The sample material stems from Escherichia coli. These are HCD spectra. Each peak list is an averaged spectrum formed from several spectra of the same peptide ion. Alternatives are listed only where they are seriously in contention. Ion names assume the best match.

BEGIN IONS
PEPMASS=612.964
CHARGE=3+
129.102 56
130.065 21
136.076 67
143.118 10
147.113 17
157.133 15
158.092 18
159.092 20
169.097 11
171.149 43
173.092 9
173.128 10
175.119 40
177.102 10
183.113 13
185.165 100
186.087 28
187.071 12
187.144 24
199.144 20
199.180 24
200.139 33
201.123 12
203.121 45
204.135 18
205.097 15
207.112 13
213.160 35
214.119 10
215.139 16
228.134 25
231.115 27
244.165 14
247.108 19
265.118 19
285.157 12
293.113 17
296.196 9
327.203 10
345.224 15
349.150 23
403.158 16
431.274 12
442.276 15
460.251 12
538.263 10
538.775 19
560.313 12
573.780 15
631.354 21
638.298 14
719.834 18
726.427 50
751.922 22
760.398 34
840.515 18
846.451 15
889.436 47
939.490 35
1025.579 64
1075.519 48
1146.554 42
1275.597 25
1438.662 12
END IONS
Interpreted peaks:
mz,ion
185.17,a2
136.08,immonium Y
1075.52,y8
889.44,y7
1146.55,y9
175.12,y1
213.16,b2
760.40,y6
1275.60,y10
631.35,y5
159.09,immonium W
158.09,y1-NH3
719.83,y11 2+
573.78,y9 2+
638.30,y10 2+
560.31,y4
1438.66,y11
431.27,y3
538.26,y8 2+
Matches:
#1 IVN(deam)AYEAWEEAEQKR, 99%
Mods: deamidation on N3
Calculated monoisotopic mass: 1835.8690 Da
Explained intensity: 39%
Backbone bonds with an ion: 11 of 14